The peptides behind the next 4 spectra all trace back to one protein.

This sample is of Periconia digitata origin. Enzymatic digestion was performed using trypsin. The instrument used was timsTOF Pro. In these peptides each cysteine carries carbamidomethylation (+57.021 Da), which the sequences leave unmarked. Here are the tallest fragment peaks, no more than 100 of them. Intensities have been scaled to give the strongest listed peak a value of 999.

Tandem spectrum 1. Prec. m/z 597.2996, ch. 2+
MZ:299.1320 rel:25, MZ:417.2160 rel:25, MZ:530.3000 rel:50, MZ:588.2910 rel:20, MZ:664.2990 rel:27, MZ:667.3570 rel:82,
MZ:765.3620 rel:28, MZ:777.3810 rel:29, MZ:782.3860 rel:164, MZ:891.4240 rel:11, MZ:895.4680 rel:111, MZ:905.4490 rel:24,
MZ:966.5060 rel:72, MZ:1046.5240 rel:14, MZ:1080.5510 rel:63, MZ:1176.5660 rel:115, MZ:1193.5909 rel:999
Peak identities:
b3: 299.1320
y4: 417.2160
y5: 530.3000
prec-H2O 2+: 588.2910
b6: 664.2990
y6: 667.3570
y7-NH3: 765.3620
b7: 777.3810
y7: 782.3860
b8: 891.4240
y8: 895.4680
y9: 966.5060
y10: 1080.5510
prec: 1193.5909
Peptide call: (+42.01)-ANALDHLNAGR - 99%

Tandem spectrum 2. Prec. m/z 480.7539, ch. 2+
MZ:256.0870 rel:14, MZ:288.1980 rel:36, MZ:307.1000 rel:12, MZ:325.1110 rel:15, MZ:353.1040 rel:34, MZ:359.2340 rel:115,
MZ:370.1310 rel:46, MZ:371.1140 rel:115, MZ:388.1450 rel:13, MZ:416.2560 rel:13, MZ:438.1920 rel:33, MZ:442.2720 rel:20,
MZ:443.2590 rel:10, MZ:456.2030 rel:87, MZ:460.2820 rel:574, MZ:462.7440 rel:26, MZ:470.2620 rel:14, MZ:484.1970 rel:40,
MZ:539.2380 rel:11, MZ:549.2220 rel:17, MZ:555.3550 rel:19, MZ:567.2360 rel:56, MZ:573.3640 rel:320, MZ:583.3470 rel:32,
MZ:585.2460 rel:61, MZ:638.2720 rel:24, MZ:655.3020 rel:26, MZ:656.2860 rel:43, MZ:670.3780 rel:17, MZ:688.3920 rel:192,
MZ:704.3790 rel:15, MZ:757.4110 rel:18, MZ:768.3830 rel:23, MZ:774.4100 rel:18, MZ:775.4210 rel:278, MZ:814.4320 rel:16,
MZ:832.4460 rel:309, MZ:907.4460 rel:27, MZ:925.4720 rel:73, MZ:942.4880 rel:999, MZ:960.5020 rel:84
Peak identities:
b3-NH3: 256.0870
y2: 288.1980
y3: 359.2340
b4-H2O: 370.1310
b4-NH3: 371.1140
b4: 388.1450
y4-H2O: 442.2720
y4-NH3: 443.2590
y4: 460.2820
b5-NH3: 484.1970
y5-H2O: 555.3550
y5: 573.3640
b6-NH3: 585.2460
b7-H2O: 655.3020
b7-NH3: 656.2860
y6-H2O: 670.3780
y6: 688.3920
y7-H2O: 757.4110
b8-H2O: 768.3830
y7: 775.4210
y8-H2O: 814.4320
y8: 832.4460
prec: 960.5020
Peptide call: QGSDITAIR - 99%

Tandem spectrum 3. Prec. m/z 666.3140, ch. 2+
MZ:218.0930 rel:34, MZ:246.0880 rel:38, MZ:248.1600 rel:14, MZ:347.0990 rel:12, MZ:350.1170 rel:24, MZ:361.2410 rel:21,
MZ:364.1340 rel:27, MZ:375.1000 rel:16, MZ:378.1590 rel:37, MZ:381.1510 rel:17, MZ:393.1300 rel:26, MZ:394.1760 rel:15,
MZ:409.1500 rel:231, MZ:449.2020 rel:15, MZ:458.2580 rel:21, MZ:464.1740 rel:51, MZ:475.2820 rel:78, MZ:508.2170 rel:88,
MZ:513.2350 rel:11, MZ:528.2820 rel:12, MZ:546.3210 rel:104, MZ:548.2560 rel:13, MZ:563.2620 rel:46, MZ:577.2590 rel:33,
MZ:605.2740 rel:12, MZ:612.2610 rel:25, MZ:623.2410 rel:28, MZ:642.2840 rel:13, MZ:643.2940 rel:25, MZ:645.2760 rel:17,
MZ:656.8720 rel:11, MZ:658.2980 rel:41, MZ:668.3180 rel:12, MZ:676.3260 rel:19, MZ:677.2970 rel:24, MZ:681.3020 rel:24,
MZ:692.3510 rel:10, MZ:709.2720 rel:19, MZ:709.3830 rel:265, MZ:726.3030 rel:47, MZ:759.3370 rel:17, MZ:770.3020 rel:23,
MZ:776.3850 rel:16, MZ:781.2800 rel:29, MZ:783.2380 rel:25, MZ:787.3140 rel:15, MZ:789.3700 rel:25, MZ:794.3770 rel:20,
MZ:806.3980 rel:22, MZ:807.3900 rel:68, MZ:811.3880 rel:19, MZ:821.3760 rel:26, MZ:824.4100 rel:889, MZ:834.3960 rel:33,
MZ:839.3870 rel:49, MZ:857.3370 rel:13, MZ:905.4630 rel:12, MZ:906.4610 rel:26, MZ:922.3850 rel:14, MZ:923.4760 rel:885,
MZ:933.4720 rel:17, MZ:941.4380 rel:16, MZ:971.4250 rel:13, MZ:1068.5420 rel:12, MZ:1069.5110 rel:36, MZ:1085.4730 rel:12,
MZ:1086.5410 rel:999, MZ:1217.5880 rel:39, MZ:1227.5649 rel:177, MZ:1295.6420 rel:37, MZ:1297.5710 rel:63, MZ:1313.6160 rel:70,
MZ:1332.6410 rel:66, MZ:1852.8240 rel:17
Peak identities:
a2: 218.0930
b2: 246.0880
y2: 248.1600
y3: 361.2410
a3: 381.1510
internal MYV: 394.1760
b3: 409.1500
internal VDYA: 449.2020
y4-NH3: 458.2580
internal DYAN: 464.1740
y4: 475.2820
b4: 508.2170
y5: 546.3210
b5: 623.2410
y6-NH3: 692.3510
y6: 709.3830
y7-H2O: 806.3980
y7-NH3: 807.3900
y7: 824.4100
b7: 857.3370
y8-H2O: 905.4630
y8-NH3: 906.4610
y8: 923.4760
y9-H2O: 1068.5420
y9-NH3: 1069.5110
y9: 1086.5410
y10: 1217.5880
Peptide call: NMYVDYANITK - 99%

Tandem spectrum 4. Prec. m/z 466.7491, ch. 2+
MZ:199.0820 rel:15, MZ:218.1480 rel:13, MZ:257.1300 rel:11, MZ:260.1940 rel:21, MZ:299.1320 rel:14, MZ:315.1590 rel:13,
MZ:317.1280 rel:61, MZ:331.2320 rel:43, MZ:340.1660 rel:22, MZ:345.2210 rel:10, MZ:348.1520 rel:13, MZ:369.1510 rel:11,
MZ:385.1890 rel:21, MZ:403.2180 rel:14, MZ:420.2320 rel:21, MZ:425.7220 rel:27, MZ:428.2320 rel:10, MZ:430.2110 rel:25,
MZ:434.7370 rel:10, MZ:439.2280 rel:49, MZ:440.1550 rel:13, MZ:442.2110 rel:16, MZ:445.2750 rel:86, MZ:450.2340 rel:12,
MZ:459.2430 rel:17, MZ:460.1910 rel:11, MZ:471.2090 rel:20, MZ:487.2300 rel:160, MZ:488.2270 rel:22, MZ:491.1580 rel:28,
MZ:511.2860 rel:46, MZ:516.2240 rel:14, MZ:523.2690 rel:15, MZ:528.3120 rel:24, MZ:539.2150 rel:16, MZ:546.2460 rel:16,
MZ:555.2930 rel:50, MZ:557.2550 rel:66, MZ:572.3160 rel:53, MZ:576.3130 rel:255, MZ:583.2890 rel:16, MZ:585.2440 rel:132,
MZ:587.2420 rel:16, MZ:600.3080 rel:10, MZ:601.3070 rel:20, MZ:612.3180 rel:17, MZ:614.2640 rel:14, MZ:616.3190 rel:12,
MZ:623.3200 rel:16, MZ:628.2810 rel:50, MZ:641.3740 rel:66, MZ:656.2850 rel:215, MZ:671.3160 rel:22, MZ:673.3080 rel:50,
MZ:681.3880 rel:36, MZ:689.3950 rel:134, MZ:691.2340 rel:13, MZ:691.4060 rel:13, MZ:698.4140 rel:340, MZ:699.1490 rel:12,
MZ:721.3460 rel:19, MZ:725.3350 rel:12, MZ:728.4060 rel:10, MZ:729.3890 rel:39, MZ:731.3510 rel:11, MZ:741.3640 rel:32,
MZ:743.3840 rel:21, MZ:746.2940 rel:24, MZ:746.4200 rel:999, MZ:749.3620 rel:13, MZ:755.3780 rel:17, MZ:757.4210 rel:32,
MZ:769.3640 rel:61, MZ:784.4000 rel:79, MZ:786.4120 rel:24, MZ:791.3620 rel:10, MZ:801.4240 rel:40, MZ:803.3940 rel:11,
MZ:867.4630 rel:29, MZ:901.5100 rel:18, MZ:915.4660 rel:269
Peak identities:
y2: 260.1940
internal MNA: 317.1280
y3: 331.2320
internal IMNA: 430.2110
y4: 445.2750
b4: 488.2270
y5: 576.3130
b5-NH3: 585.2440
b6-NH3: 656.2850
b6: 673.3080
y6: 689.3950
y7-NH3: 729.3890
y7: 746.4200
b7-NH3: 769.3640
Peptide call: WGIMNAIK - 99%

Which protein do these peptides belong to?
Pyruvate kinase (PDIGIT_LOCUS9029, A0A9W4UGU4).

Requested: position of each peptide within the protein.
ANALDHLNAGR (2-12), NMYVDYANITK (138-148), QGSDITAIR (230-238), WGIMNAIK (479-486).

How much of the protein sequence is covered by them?
39 of 527 residues; coverage 7%.